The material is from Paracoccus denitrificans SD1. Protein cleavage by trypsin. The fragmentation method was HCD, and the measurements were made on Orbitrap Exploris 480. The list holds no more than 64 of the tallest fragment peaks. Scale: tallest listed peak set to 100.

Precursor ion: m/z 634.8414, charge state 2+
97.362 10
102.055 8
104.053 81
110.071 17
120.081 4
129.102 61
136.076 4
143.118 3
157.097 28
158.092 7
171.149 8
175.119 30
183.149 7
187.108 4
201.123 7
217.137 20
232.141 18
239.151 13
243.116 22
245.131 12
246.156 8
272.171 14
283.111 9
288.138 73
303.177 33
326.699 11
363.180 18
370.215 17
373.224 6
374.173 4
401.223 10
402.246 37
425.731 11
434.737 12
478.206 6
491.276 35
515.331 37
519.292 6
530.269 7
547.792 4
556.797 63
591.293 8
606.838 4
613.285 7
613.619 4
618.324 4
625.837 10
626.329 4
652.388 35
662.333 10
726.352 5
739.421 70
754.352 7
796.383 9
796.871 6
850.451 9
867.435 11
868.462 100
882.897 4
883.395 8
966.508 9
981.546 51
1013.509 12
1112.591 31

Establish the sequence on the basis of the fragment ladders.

The neutral mass of the precursor (m/z 634.8414, 2+) is 1267.668 Da.

From the C-terminus, the y series, with water plus one proton (19.018) as its origin:
y1 175.119: +156.101 = R
y2 232.141: +57.022 = G
y3 303.177: +71.036 = A
y4 402.246: +99.069 = V
y5 515.331: +113.085 = L/I
y6 652.388: +137.057 = H
y7 739.421: +87.033 = S
y8 868.462: +129.041 = E
y9 981.546: +113.084 = L/I
y10 1112.591: +131.045 = M
Intact peptide (MH+) less the final y ion: 156.08 = perhaps R, or G + V (order unknown)

Start at 1.007 (a proton) and follow the b series from the N-terminus:
b ion 157.097: +156.090 = perhaps R, or G + V (order unknown)
b ion 288.138: +131.041 = M
b ion 401.223: +113.085 = L/I
b ion 530.269: +129.046 = E
b ion 754.352: +224.083 = perhaps H + S (order unknown)
b ion 867.435: +113.083 = L/I
b ion 966.508: +99.073 = V
From the last b ion to the whole peptide (MH+, less water): 284.16 = perhaps Q + R (order unknown)

Reading, N- to C-terminus: [156.090 Da]MLESHLVAGR (unresolved stretches are given as masses). L is written for L/I.

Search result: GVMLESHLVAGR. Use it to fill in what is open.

The gap of 156.090 is GV, calculated 156.090.
Total: 1267.671 Da calculated, 1267.668 Da from the precursor.

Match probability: 0.99
Explained peaks: 102.055 (immonium E) | 104.053 (immonium M) | 110.071 (immonium H) | 129.102 (a2+) | 157.097 (b2+) | 158.092 (y1-NH3+) | 175.119 (y1+) | 217.137 (internal ML-CO) | 232.141 (y2+) | 245.131 (internal ML) | 288.138 (b3+) | 303.177 (y3+) | 326.699 (y6++) | 370.215 (y7++) | 373.224 (a4+) | 374.173 (internal MLE) | 401.223 (b4+) | 402.246 (y4+) | 425.731 (y8-H2O++) | 434.737 (y8++) | 491.276 (y9++) | 515.331 (y5+) | 530.269 (b5+) | 547.792 (b11++) | 556.797 (y10++) | 625.837 (parent-H2O++) | 626.329 (parent-NH3++) | 652.388 (y6+) | 739.421 (y7+) | 754.352 (b7+) | 850.451 (y8-H2O+) | 867.435 (b8+) | 868.462 (y8+) | 966.508 (b9+) | 981.546 (y9+) | 1112.591 (y10+)